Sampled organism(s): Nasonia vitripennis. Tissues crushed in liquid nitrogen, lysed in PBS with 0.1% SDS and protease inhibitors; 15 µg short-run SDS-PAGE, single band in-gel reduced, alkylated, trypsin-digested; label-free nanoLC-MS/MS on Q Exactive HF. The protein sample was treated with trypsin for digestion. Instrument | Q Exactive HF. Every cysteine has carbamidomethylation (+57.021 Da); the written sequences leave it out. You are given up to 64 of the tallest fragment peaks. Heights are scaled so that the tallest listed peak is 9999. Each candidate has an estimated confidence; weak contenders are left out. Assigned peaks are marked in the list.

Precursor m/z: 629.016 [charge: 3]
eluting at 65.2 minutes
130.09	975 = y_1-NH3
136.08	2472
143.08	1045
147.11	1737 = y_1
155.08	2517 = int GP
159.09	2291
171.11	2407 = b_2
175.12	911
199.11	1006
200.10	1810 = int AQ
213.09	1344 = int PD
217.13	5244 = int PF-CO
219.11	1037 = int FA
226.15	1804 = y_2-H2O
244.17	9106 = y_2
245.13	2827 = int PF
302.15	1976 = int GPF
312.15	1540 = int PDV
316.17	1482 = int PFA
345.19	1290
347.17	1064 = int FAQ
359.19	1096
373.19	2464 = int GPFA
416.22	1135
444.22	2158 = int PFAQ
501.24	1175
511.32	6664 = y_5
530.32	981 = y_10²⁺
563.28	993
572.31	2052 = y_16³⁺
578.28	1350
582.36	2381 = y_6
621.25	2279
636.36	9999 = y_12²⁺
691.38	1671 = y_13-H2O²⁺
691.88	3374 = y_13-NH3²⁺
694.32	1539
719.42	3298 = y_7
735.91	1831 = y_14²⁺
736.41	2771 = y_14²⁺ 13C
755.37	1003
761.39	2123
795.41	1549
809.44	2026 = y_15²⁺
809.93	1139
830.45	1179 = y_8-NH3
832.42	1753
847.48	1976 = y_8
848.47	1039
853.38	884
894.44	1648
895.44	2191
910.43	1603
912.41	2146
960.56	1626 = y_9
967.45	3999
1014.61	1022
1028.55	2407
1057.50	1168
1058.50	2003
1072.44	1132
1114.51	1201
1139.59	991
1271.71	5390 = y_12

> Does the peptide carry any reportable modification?
None.

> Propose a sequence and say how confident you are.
{"IGPFAQPDVIQHAPGLPK": "99%"}
Probably mixed in: TPYSIMFGPDK [z=2] - 199.11 -> b_2 | 359.19 -> y_3 | 563.28 -> y_5 | 694.32 -> y_6 | 894.44 -> y_8 | 1057.50 -> y_9